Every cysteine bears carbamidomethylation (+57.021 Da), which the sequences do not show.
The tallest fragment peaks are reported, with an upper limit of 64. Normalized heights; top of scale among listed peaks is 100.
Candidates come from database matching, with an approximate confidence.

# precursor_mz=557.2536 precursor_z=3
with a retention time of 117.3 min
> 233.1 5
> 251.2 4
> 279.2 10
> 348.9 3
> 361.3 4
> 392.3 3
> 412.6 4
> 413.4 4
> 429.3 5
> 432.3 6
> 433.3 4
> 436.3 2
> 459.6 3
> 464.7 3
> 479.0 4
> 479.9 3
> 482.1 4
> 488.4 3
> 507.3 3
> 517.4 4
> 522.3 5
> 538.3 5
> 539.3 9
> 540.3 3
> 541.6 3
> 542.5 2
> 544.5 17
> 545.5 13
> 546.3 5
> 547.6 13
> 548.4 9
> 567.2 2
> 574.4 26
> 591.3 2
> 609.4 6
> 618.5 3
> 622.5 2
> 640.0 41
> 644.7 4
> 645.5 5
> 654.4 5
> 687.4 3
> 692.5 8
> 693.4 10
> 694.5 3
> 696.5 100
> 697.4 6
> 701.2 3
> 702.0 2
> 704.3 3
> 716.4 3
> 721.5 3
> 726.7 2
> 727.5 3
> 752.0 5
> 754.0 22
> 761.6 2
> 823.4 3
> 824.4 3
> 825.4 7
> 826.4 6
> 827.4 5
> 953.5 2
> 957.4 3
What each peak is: 482.1 is y4, 716.4 is y6 +SF, 517.4 is y9(2+) +DAM, 574.4 is y10(2+) +N, 640.0 is y11(2+) +M, 696.5 is y12(2+) +L, 754.0 is y13(2+) +D, 279.2 is b2 +YD, 392.3 is b3 +L, 823.4 is b7, 251.2 is a2
Match: YDLMNDAMSFGIHR
Posterior probability: 99%
Formula: C72H108N20O22S2 | Calculated monoisotopic mass: 1668.7388 Da | Stretches of unproven order: D6-A7, S9-F10, G11-R14

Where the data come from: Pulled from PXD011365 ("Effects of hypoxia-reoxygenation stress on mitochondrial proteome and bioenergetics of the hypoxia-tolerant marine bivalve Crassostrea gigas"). Sample organism: Magallana gigas. Conditions of this sample: material: gill mitochondria; extract: phosphoprotein-enriched mitochondrial proteins. Enzyme used for proteolysis: trypsin. Acquired with CID fragmentation. Fragment tolerance: 0.5 m/z.